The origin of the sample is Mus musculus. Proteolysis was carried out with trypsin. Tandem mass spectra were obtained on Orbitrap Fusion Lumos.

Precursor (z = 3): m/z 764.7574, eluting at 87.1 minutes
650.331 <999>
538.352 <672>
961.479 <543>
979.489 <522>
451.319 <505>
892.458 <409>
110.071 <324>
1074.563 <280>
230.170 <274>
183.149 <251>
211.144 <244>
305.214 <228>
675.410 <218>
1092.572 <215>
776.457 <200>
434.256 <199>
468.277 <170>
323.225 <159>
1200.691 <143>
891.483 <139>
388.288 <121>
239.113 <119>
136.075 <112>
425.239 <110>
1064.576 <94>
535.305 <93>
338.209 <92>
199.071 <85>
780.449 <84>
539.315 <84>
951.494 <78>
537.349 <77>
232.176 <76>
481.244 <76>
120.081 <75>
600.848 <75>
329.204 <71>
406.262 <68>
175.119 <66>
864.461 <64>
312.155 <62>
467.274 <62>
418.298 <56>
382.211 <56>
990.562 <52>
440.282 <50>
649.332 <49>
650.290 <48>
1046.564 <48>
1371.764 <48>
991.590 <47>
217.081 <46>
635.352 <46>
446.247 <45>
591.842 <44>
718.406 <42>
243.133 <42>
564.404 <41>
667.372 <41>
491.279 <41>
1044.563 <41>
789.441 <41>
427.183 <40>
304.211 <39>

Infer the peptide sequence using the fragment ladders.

A neutral mass of 2291.250 Da follows from the precursor at m/z 764.7574 with charge 3+.

Stepping through the y ions from the C-terminus, beginning from water plus a proton (19.018):
y1 451.319: +432.301 = K(+304.21)
y2 538.352: +87.033 = S
y3 675.410: +137.058 = H
y4 776.457: +101.047 = T
y5 891.483: +115.026 = D
y6 990.562: +99.079 = V
y8 1200.691: +210.129 = a mass that would fit L/I + P
From the last y ion up to MH+: 1091.57 = residues not identified by this step

Take a proton (1.007) as the start and read the b series from the N-terminus:
b1 434.256: +433.249 = E with the terminal +304.21
b2 535.305: +101.049 = T
b3 650.331: +115.026 = maybe D
b5 892.458: +242.127 = a mass that would fit E + L/I
b6 979.489: +87.031 = S
b7 1092.572: +113.083 = L/I

Reading, N- to C-terminus: [TMTpro]-ET[115.026][242.127]SL[210.129]VDTHSK[TMTpro] (unresolved stretches are given as masses). L stands for leucine or isoleucine, which have the same mass.

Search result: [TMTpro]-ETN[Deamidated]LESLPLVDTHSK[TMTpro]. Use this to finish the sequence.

The gap of 115.026 is N[Deamidated], calculated 115.027.
The gap of 242.127 is LE, calculated 242.127.
The gap of 210.129 is PL, calculated 210.137.
The whole peptide comes to 2291.251 Da, against 2291.250 measured.

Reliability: 99%
Annotation: immonium H 110.071, int. LP-CO 183.149, int. TN[Deamidated]-H2O 199.071, int. LP 211.144, int. TN[Deamidated] 217.081, int. TH 239.113, int. LE 243.133, intact tag 305.214, y3-H2O++ 329.204, y3++ 338.209, a1 406.262, int. PLVD 425.239, b1 434.256, y5++ 446.247, y1 451.319, b2 535.305, y2 538.352, y8-H2O++ 591.842, y8++ 600.848, b3 650.331, y3 675.410, y4 776.457, a5 864.461, y5 891.483, b5 892.458, a6 951.494, b6-H2O 961.479, b6 979.489, y6 990.562, a7 1064.576, b7-H2O 1074.563, b7 1092.572, y8 1200.691